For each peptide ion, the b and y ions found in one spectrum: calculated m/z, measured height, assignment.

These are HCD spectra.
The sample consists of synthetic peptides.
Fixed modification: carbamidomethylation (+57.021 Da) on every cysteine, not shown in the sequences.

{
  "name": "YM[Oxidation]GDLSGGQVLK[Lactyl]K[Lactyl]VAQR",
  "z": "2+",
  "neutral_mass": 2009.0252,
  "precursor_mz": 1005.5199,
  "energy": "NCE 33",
  "productMz": [175.119, 303.178, 311.106, 368.127, 374.215, 473.283, 483.154, 596.238, 673.399, 683.271, 873.515, 925.372, 986.599, 1024.440, 1085.668, 1213.726, 1270.748, 1327.769, 1414.801, 1527.885, 1642.912, 1699.934, 1707.862],
  "rel_int": [29, 17, 34, 11, 59, 42, 41, 7, 53, 5, 59, 3, 65, 5, 45, 18, 31, 95, 100, 25, 5, 37, 3],
  "ion": ["y1", "y2", "b2", "b3", "y3", "y4", "b4", "b5", "y5", "b6", "y6", "b9", "y7", "b10", "y8", "y9", "y10", "y11", "y12", "y13", "y14", "y15", "b15"]
}

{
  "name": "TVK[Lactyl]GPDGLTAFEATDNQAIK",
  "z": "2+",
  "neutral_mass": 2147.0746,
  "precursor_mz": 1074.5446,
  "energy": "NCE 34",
  "productMz": [147.113, 201.123, 260.197, 331.234, 401.239, 458.261, 459.293, 573.336, 688.362, 789.410, 840.446, 845.918, 860.447, 974.487, 989.490, 1136.558, 1207.595, 1308.643, 1421.727, 1478.749, 1593.776, 1690.828, 1747.850],
  "rel_int": [21, 17, 18, 15, 40, 10, 9, 39, 25, 37, 6, 5, 55, 8, 51, 75, 66, 100, 16, 35, 11, 22, 33],
  "ion": ["y1", "b2", "y2", "y3", "b3", "b4", "y4", "y5", "y6", "y7", "b8", "y16++", "y8", "y18++", "y9", "y10", "y11", "y12", "y13", "y14", "y15", "y16", "y17"]
}

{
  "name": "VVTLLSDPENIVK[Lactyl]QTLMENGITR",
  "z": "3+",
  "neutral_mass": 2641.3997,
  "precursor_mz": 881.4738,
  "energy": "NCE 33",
  "productMz": [175.119, 199.144, 300.192, 413.276, 689.358, 820.398, 933.482, 1034.530, 1162.589, 1362.705, 1461.773],
  "rel_int": [100, 18, 27, 15, 14, 44, 15, 40, 25, 20, 17],
  "ion": ["y1", "b2", "b3", "b4", "y6", "y7", "y8", "y9", "y10", "y11", "y12"]
}

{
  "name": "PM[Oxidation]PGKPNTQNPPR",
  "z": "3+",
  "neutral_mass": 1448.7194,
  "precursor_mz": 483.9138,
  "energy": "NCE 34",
  "productMz": [175.119, 245.095, 369.224, 462.238, 483.267, 484.237, 526.286, 603.323, 826.417, 923.469, 1108.586],
  "rel_int": [16, 33, 21, 10, 16, 38, 8, 38, 8, 100, 7],
  "ion": ["y1", "b2", "y3", "y8++", "y4", "b9++", "y9++", "y11++", "y7", "y8", "y10"]
}

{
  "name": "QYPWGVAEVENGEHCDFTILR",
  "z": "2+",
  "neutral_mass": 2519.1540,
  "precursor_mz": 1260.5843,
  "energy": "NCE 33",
  "productMz": [175.119, 288.203, 292.129, 389.182, 401.287, 502.335, 649.403, 681.317, 764.430, 859.894, 895.412, 924.461, 944.947, 973.457, 1061.520, 1066.497, 1115.023, 1190.562, 1196.555, 1247.584, 1361.627, 1490.669, 1589.738, 1718.780, 1789.817, 1888.886, 1945.907],
  "rel_int": [62, 20, 16, 24, 12, 24, 100, 6, 19, 6, 11, 37, 7, 24, 69, 6, 52, 20, 7, 51, 60, 74, 56, 32, 72, 12, 21],
  "ion": ["y1", "y2", "b2", "b3", "y3", "y4", "y5", "y11++", "y6", "y14++", "y15++", "y7", "y16++", "y17++", "y8", "y18++", "y19++", "y9", "y20++", "y10", "y11", "y12", "y13", "y14", "y15", "y16", "y17"]
}

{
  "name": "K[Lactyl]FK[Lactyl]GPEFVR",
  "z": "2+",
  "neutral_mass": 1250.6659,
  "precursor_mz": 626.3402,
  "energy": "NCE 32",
  "productMz": [175.119, 274.187, 348.192, 421.256, 452.748, 526.282, 548.308, 605.329, 647.351, 702.382, 704.373, 831.425, 904.489, 978.493, 1051.557],
  "rel_int": [65, 8, 29, 7, 9, 9, 30, 4, 19, 6, 100, 2, 67, 3, 20],
  "ion": ["y1", "y2", "b2", "y3", "y7++", "y8++", "b3", "b4", "y5", "b5", "y6", "b6", "y7", "b7", "y8"]
}

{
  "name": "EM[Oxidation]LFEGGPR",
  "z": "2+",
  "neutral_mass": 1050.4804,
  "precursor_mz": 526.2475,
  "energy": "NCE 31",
  "productMz": [175.119, 272.172, 277.085, 329.193, 331.666, 386.215, 388.208, 390.169, 515.257, 537.238, 662.326, 666.280, 775.410, 877.376],
  "rel_int": [48, 34, 39, 12, 1, 83, 1, 11, 81, 3, 98, 2, 100, 1],
  "ion": ["y1", "y2", "b2", "y3", "y6++", "y4", "y7++", "b3", "y5", "b4", "y6", "b5", "y7", "b8"]
}

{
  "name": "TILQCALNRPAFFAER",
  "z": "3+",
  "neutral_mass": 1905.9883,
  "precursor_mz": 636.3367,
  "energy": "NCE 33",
  "productMz": [175.119, 215.139, 522.267, 554.288, 610.830, 646.349, 669.336, 726.364, 740.373, 790.394, 837.425, 846.936],
  "rel_int": [29, 32, 7, 7, 6, 16, 4, 52, 13, 51, 11, 100],
  "ion": ["y1", "b2", "y4", "y9++", "y10++", "y11++", "y5", "y12++", "y6", "y13++", "y7", "y14++"]
}

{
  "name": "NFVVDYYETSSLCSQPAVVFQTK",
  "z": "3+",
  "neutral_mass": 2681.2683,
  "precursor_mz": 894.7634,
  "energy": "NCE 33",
  "productMz": [147.113, 248.160, 262.119, 361.187, 376.219, 445.261, 460.255, 523.287, 575.282, 622.356, 721.424, 738.346, 792.461, 889.514, 901.409, 1017.573, 1030.452, 1104.605, 1131.499, 1264.635, 1377.719, 1464.752],
  "rel_int": [9, 13, 41, 57, 10, 13, 5, 40, 5, 36, 15, 11, 11, 100, 7, 2, 6, 21, 2, 14, 5, 4],
  "ion": ["y1", "y2", "b2", "b3", "y3", "y8++", "b4", "y4", "b5", "y5", "y6", "b6", "y7", "y8", "b7", "y9", "b8", "y10", "b9", "y11", "y12", "y13"]
}

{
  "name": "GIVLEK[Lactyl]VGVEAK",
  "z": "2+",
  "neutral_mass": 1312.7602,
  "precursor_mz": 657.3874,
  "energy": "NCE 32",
  "productMz": [147.113, 171.113, 218.150, 270.181, 347.193, 383.265, 401.737, 446.261, 466.258, 503.282, 522.800, 584.335, 602.351, 712.424, 802.467, 811.492, 868.514, 931.509, 1044.594],
  "rel_int": [21, 100, 27, 54, 25, 13, 2, 16, 10, 70, 12, 1, 62, 1, 50, 1, 1, 62, 74],
  "ion": ["y1", "b2", "y2", "b3", "y3", "b4", "y7++", "y4", "y8++", "y5", "y9++", "b11++", "y6", "b6", "y7", "b7", "b8", "y8", "y9"]
}

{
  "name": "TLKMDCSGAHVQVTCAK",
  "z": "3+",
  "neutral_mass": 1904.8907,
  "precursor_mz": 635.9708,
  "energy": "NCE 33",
  "productMz": [147.113, 215.139, 479.228, 782.339, 846.387, 880.400, 893.386, 1070.541],
  "rel_int": [15, 24, 3, 35, 100, 8, 3, 4],
  "ion": ["y1", "b2", "y4", "y14++", "y15++", "b16++", "b8", "y10"]
}